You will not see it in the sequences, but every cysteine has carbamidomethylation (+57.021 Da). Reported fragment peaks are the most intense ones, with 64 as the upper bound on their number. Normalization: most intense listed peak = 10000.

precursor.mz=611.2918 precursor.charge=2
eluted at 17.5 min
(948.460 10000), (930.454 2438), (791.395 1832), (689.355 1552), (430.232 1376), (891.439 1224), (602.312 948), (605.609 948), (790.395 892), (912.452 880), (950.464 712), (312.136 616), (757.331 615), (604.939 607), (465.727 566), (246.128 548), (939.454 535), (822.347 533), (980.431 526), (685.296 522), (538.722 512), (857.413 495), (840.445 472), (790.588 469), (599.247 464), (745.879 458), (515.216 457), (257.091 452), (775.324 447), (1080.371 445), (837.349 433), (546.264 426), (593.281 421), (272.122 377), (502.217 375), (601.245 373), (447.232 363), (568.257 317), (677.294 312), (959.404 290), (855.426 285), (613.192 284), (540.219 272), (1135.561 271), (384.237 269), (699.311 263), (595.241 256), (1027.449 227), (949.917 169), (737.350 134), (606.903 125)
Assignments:
430.232: y4
602.312: y6 +TA
689.355: y7 +S
790.395: y8 +T
891.439: y9 +T
948.460: y10 +G
930.454: y10-H2O
465.727: y10-H2O++
515.216: b5-H2O
246.128: a2
Proposed peptide: SWGTTSTAPDAK
Est. probability: 99%
PTMs: none; Calculated mass: 1220.5673 Da; Precursor mass error: +1.4 ppm; Share of listed intensity explained: 52%; Neutral mass: 1220.569 Da; Order not fixed by the main ion series: S1-W2, T7-A8, P9-K12

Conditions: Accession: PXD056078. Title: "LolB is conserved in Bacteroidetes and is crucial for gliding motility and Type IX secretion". The sample comes from Flavobacterium johnsoniae. The digesting enzyme was trypsin. Instrument of acquisition: timsTOF Pro.